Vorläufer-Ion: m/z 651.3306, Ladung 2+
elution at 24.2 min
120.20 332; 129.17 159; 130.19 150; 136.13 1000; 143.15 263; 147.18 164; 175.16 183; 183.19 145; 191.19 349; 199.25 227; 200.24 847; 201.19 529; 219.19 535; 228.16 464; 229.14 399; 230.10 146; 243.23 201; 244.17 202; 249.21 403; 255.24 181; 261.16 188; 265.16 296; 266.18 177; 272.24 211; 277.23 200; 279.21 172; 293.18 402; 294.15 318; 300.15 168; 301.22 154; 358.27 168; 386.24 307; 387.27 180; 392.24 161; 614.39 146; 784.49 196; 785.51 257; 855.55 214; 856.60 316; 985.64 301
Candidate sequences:
  SMVEAGLIDNPR - firm, 99%
Mods: none
Elemental formula: C54H92N16O19S
Monoisotopic mass: 1300.6445 Da
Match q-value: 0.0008
Protein: Heat shock protein 75 kDa, mitochondrial (LOC550968, A0A7M7RA97)
Observed mass: 1300.647 Da
Fragment annotation: y1 175.16, a2 191.19, b2 219.19, y2-NH3 255.24, y2 272.24, b3-H2O 300.15, y3 386.24, y5 614.39, y7 784.49, y8 855.55

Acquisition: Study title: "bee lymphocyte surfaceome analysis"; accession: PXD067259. This one is from Apis mellifera. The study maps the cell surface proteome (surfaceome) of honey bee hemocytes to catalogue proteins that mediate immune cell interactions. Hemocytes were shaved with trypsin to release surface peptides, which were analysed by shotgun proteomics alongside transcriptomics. Sample details: material: hemocytes; extract: cell-surface tryptic shaving peptides. The protease here was trypsin. The instrument was Orbitrap Exploris 240, and the fragmentation method was HCD. Expect fragment mass errors of up to 0.5 m/z.